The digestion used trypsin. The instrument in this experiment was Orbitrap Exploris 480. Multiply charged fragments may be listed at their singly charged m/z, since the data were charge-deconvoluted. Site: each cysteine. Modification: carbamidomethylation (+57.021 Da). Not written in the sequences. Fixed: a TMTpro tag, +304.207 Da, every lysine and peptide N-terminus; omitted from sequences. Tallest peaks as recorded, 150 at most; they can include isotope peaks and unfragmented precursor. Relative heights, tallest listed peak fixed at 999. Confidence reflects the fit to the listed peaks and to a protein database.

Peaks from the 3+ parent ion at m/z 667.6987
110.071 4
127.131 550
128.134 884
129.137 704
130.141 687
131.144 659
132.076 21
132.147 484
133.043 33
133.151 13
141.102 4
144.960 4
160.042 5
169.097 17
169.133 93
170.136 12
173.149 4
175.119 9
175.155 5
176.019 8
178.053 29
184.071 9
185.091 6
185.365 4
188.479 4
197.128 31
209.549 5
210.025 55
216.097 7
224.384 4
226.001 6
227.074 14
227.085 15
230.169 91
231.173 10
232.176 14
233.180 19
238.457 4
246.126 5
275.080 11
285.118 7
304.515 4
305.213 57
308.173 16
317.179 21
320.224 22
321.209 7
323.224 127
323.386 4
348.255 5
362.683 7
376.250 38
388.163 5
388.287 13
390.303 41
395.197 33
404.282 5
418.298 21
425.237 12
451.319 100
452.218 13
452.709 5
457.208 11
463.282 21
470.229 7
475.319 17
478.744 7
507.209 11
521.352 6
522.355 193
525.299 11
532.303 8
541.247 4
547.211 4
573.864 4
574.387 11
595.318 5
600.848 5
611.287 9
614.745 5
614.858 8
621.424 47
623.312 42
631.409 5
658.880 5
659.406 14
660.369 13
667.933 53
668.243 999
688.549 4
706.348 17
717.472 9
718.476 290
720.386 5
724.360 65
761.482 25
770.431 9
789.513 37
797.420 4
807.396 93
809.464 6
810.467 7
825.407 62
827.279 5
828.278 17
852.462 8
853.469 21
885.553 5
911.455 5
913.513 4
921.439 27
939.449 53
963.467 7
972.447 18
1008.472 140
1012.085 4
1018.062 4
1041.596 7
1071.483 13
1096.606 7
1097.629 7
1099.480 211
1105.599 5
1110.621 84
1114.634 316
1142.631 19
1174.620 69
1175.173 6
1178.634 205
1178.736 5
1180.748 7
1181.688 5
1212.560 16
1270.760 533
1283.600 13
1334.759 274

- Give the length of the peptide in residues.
  Residue count: 13.

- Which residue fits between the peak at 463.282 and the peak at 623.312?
  Subtraction gives 160.030, which matches the residue mass of cysteine (C) with carbamidomethylation (160.031).

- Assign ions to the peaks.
  451.319 (y1 +K) | 522.355 (y2 +A) | 621.424 (y3 +V) | 718.476 (y4 +P) | 789.513 (y5 +A) | 376.250 (b1 +A) | 463.282 (b2 +S) | 623.312 (b3 +C) | 724.360 (b4 +T) | 825.407 (b5 +T) | 939.449 (b6 +N) | 1099.480 (b7 +C) | 1212.560 (b8 +L) | 1283.600 (b9 +A) | 706.348 (b4-H2O) | 807.396 (b5-H2O) | 921.439 (b6-H2O) | 348.255 (a1) | 595.318 (a3) | 911.455 (a6) | 1071.483 (a7) | 388.163 (internal-NCL) | 133.043 (imm(C(cam))) | 305.213 (intact tag) | 127.131 (reporter ion) | 128.134 (reporter ion) | 129.137 (reporter ion) | 130.141 (reporter ion) | 131.144 (reporter ion) | 132.147 (reporter ion) | 133.151 (reporter ion)

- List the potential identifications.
  - ASCTTNCLAPVAK (0.99)

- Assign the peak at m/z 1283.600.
  The signal at m/z 1283.600 corresponds to b9, namely the first 9 residues (ASCTTNCLA), charge 1+.